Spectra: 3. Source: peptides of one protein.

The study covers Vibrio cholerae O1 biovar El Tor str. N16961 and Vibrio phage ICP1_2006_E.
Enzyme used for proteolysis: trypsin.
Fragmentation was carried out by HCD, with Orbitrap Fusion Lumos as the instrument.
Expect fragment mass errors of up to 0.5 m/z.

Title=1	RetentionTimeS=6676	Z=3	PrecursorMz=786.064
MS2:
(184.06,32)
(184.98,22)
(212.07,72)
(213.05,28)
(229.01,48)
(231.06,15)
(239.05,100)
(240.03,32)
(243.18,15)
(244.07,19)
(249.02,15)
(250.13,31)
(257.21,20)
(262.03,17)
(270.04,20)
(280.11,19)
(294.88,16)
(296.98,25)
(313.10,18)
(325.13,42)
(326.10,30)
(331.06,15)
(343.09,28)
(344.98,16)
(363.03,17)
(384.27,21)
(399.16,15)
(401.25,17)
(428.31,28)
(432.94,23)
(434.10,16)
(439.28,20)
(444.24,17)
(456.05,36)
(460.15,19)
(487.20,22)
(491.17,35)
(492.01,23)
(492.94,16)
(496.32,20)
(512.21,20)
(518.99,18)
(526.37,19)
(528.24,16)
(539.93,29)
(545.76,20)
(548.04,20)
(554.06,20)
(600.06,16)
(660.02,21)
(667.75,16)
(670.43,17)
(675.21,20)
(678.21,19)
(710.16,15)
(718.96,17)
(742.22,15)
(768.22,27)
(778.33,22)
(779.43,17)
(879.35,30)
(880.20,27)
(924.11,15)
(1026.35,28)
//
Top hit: NNNLTFNTSPNIFTTSVGALCK (confident)
Ion assignments:
y2 250.13
y3 363.03
y5 491.17
y8 778.33
y9 879.35
y10 1026.35
b2 229.01
b3 343.09
b4 456.05
b3-H2O 325.13

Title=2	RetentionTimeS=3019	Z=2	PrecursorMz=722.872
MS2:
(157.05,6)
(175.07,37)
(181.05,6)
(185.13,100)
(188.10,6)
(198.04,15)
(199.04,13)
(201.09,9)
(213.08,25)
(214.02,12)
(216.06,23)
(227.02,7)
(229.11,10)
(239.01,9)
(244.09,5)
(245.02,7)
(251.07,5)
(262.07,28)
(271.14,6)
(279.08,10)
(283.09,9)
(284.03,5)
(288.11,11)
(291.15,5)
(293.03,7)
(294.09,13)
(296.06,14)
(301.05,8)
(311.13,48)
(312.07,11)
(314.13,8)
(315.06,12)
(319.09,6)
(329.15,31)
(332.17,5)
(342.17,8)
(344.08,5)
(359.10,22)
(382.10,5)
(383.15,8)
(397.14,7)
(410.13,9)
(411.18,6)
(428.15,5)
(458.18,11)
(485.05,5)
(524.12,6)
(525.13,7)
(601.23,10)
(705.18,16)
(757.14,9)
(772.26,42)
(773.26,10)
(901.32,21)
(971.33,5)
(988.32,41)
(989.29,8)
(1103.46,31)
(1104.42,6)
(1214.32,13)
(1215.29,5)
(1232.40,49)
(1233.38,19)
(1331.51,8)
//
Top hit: IVEDSEGNE(me)VAIR (fairly confident)
Ion assignments:
y1 175.07
y2 288.11
y3 359.10
y4 458.18
y5 601.23
y7 772.26
y8 901.32
y9 988.32
y10 1103.46
y11 1232.40
y12 1331.51
b2 213.08
y1-H2O 157.05
y2-NH3 271.14
y9-NH3 971.33
a2 185.13
a3 314.13
y7 M+1 773.26
y9 M+1 989.29
y10 M+1 1104.42
y11 M+1 1233.38

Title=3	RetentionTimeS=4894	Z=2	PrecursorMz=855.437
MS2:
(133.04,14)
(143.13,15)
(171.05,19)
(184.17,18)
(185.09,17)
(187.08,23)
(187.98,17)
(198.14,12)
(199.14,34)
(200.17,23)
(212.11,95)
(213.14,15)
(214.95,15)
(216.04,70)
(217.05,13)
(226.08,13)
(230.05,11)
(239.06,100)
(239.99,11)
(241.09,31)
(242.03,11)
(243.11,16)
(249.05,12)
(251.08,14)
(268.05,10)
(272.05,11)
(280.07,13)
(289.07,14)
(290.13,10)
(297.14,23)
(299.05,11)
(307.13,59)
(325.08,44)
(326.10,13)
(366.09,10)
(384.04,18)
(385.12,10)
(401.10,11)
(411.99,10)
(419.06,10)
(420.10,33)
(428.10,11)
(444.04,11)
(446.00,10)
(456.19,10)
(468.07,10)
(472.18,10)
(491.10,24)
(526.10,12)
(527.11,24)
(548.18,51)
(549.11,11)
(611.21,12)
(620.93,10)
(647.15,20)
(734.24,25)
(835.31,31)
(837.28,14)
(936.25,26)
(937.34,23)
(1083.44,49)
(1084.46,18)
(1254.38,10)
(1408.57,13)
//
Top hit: NTSPNIFTTSVGALC(cam)K (confident)
Ion assignments:
y2 307.13
y3 420.10
y4 491.10
y5 548.18
y6 647.15
y7 734.24
y8 835.31
y9 936.25
y10 1083.44
b2 216.04
y2-H2O 289.07
y5 M+1 549.11
y10 M+1 1084.46

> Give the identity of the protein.
Putative baseplate component (ORF73, F1D195, Vibrio phage).

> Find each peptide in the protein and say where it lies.
NNNLTFNTSPNIFTTSVGALCK (203-224), NTSPNIFTTSVGALCK (209-224), IVEDSEGNEVAIR (355-367).

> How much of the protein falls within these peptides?
Coverage by residue: 35 of 473 (7%).